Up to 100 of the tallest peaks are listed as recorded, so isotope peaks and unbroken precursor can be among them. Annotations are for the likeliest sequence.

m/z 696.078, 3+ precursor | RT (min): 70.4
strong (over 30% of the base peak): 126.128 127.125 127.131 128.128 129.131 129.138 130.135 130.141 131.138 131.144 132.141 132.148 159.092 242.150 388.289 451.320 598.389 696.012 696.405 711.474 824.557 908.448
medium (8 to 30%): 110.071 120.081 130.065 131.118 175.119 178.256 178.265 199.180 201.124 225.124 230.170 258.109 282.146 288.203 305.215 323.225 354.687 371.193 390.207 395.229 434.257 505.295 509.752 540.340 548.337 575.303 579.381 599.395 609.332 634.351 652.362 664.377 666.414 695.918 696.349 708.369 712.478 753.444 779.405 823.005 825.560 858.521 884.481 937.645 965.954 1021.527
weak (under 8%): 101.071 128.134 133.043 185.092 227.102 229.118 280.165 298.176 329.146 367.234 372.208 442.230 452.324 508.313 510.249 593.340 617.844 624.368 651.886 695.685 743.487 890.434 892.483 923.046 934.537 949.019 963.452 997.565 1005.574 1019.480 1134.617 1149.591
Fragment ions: y1 +K(+304.21) = 451.320; y2 +F = 598.389; y3 +L = 711.474; y4 +L = 824.557; y5 +I = 937.645; y8++ +C(+57.02)K(+304.21)D = 823.005; y9++ +A = 858.521; y10++ +E = 923.046; b2 +LQ = 242.150; b3 +E = 371.193; b4 +A = 442.230; b7 +C(+57.02)K(+304.21)D = 1149.591; b7++ = 575.303; b2-NH3 = 225.124; QEA internal = 329.146; AC(+57.02)K(+304.21) internal = 664.377; C(+57.02)K(+304.21)D internal = 708.369; AC(+57.02)K(+304.21)D internal = 779.405; imm(Q) = 101.071; imm(F) = 120.081; imm(C(cam)) = 133.043; intact tag = 305.215; reporter ion = 126.128; reporter ion = 127.125; reporter ion = 127.131; reporter ion = 128.128; reporter ion = 128.134; reporter ion = 129.131; reporter ion = 129.138; reporter ion = 130.135; reporter ion = 130.141; reporter ion = 131.138; reporter ion = 131.144; reporter ion = 132.141; reporter ion = 132.148; y1 isotope = 452.324; y2 isotope = 599.395; y3 isotope = 712.478; y4 isotope = 825.560
Putative peptide: LQEAC(+57.02)K(+304.21)DILLFK(+304.21)
Conf.: almost certain, 99%
Chemical formula: C83[13C]14H162N18[15N]4O25S | Monoisotopic mass: 2085.2153 Da | Explained intensity: 65%

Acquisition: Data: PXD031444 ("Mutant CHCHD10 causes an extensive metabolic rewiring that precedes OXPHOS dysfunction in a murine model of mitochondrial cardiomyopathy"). Material from Mus musculus was analysed. Sample details: material: heart. Enzymatic digestion was performed using trypsin. The instrument in this experiment was Orbitrap Fusion Lumos; ions were fragmented by HCD.